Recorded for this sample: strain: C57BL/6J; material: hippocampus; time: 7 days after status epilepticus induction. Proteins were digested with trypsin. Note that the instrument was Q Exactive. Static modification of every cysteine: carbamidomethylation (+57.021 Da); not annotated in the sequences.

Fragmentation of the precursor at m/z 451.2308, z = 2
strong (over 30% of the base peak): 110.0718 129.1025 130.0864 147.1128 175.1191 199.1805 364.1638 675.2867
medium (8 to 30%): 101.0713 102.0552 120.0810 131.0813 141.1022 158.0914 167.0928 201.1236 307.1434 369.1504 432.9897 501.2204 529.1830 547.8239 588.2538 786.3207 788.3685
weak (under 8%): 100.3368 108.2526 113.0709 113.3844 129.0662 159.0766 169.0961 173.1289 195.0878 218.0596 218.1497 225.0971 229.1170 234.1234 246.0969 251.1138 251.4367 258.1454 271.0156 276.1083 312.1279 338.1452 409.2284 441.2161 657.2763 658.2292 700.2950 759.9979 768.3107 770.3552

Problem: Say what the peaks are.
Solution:
147.1128 → y1
307.1434 → y2
364.1638 → y3
501.2204 → y4
251.1138 → y4 2+
588.2538 → y5
675.2867 → y6
338.1452 → y6 2+
788.3685 → y7
129.1025 → y1-H2O
130.0864 → y1-NH3
657.2763 → y6-H2O
770.3552 → y7-H2O
199.1805 → a2
167.0928 → internal HG-CO
173.1289 → internal IS-CO
195.0878 → internal HG
201.1236 → internal IS
218.0596 → internal GC
225.0971 → internal SH
312.1279 → internal SSH
369.1504 → internal SSHG
110.0718 → immonium H

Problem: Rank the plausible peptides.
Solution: IISSHGCK
Est. probability: 99%

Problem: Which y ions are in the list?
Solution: y1, y2, y3, y4, y5, y6 and y7.

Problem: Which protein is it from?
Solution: Sodium/potassium-transporting ATPase subunit alpha-2 (Atp1a2, Q6PIE5), residues 203 to 210.